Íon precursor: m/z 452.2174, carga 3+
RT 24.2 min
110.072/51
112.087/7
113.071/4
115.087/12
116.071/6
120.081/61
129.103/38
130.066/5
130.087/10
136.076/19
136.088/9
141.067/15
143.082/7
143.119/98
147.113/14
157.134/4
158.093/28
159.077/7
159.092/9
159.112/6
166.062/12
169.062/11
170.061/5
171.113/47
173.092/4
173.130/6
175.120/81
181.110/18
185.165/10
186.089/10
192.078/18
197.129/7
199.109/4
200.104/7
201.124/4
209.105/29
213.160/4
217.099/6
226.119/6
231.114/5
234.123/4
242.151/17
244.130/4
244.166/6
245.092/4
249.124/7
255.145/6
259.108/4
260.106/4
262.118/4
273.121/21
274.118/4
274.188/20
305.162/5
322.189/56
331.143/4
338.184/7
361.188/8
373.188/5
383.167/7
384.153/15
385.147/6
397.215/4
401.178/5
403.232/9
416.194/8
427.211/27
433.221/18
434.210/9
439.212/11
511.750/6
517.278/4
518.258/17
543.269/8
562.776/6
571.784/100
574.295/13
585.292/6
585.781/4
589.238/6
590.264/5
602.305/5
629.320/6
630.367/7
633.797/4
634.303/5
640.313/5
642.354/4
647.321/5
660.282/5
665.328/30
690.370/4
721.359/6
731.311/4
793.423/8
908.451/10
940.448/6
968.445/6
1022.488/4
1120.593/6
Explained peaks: 175.120 (y1 +R); 274.188 (y2 +V); 403.232 (y3 +E); 518.258 (y4 +D); 665.328 (y5 +F); 793.423 (y6 +K); 397.215 (y6 2+); 908.451 (y7 +D); 1022.488 (y8 +N); 511.750 (y8 2+); 186.089 (b2 +AN); 647.321 (y5-H2O); 633.797 (y10-NH3 2+); 169.062 (b2-NH3); 158.093 (a2); 305.162 (a3); 112.087 (immonium R-NH3); 120.081 (immonium F); 634.303 (y10-NH3 2+ isotope)
Call: ANFNDKFDEVR
Certainty: 99%
Mods: none
Formula: C59H87N17O20
Precursor mass error: -0.7 ppm
Share of listed intensity explained: 25%
Precursor neutral mass: 1353.630 Da
Order taken from the database: A1-N2

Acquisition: The digestion used trypsin. Which fragmentation method? HCD.